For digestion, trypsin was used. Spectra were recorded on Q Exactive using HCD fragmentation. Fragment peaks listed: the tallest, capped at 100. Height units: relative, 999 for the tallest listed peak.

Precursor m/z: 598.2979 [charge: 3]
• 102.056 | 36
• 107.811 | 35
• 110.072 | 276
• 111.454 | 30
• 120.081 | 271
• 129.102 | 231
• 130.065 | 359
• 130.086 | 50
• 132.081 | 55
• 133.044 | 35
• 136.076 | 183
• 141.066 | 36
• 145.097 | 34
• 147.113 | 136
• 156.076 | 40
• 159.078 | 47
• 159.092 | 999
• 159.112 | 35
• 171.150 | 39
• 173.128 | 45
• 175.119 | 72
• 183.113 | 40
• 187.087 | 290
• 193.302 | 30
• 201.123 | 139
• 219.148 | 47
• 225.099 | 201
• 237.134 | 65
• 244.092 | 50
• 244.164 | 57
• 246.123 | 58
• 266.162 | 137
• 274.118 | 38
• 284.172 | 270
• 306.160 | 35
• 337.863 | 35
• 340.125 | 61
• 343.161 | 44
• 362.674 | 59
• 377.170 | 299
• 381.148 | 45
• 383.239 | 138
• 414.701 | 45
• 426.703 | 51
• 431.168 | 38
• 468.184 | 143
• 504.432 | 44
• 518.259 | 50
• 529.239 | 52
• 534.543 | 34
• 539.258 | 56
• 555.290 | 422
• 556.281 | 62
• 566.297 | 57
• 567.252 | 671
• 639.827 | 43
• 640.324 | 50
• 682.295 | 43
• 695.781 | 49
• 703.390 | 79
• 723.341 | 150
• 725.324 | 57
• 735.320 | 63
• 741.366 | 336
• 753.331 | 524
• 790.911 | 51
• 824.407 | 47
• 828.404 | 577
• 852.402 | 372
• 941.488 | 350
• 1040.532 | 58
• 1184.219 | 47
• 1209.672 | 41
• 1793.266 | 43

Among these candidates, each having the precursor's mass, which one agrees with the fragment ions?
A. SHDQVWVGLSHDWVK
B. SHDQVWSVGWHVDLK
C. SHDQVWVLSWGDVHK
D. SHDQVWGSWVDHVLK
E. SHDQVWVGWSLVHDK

The answer is SHDQVWVLSWGDVHK, option C.

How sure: secure, 99%
Identified fragments: 147.113 [y1], 284.172 [y2], 383.239 [y3], 555.290 [y5], 741.366 [y6], 828.404 [y7], 414.701 [y7++], 941.488 [y8], 225.099 [b2], 340.125 [b3], 468.184 [b4], 567.252 [b5], 753.331 [b6], 377.170 [b6++], 852.402 [b7], 426.703 [b7++], 129.102 [y1-H2O], 130.086 [y1-NH3], 266.162 [y2-H2O], 362.674 [y6-NH3++], 735.320 [b6-H2O], 539.258 [a5], 824.407 [a7], 173.128 [int LS-CO], 183.113 [int LS-H2O], 201.123 [int LS], 237.134 [int VH], 244.092 [int DQ], 246.123 [int SW-CO], 274.118 [int SW], 343.161 [int DQV], 529.239 [int DQVW], 110.072 [immonium H], 159.092 [immonium W]